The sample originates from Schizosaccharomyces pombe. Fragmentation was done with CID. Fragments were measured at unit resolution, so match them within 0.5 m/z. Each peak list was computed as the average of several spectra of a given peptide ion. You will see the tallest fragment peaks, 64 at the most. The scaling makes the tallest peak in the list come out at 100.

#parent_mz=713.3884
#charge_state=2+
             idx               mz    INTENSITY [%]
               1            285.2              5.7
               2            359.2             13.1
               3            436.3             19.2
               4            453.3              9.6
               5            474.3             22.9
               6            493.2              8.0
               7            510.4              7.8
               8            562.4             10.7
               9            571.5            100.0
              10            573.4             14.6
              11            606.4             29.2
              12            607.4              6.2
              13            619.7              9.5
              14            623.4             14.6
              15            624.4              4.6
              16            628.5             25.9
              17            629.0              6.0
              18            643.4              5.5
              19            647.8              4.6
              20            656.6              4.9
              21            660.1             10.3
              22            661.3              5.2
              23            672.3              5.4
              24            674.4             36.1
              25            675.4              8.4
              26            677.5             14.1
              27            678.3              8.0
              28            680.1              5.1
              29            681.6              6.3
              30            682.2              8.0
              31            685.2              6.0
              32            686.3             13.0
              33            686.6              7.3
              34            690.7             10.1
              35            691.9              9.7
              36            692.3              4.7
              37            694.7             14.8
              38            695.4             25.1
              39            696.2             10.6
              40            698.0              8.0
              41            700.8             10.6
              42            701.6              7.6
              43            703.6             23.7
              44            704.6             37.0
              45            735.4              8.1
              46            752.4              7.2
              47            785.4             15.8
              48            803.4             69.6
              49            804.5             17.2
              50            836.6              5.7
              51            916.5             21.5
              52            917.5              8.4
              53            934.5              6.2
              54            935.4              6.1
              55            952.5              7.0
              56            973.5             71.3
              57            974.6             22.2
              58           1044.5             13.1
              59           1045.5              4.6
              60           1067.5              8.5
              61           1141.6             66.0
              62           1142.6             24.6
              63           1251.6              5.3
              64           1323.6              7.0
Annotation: 359.2 -> y3, 474.3 -> y4, 573.4 -> y5, 674.4 -> y6, 803.4 -> y7, 916.5 -> y8, 973.5 -> y9, 1044.5 -> y10, 1141.6 -> y11, 571.5 -> y11 2+, 628.5 -> y12 2+, 285.2 -> b3, 453.3 -> b5, 510.4 -> b6, 623.4 -> b7, 752.4 -> b8, 952.5 -> b10, 1067.5 -> b11, 1251.6 -> b13, 785.4 -> y7-H2O, 562.4 -> y11-H2O 2+, 647.8 -> y13-H2O 2+, 436.3 -> b5-NH3, 493.2 -> b6-NH3, 606.4 -> b7-NH3, 735.4 -> b8-NH3, 934.5 -> b10-H2O, 704.6 -> prec-H2O 2+, 607.4 -> b7-NH3 M+1, 624.4 -> b7 M+1, 675.4 -> y6 M+1, 804.5 -> y7 M+1, 917.5 -> y8 M+1, 974.6 -> y9 M+1, 1045.5 -> y10 M+1, 1142.6 -> y11 M+1
Match: IGNPAGLETVDALR
P(correct): 0.99
PTMs: none
Calculated mass: 1424.7623 Da
Matched intensity: 75%
Cleavages seen: 11 of 13
From protein: Replication factor A protein 1 (ssb1, Q92372)
Organism: Schizosaccharomyces pombe
Stretches of unproven order: I1-G2, A12-L13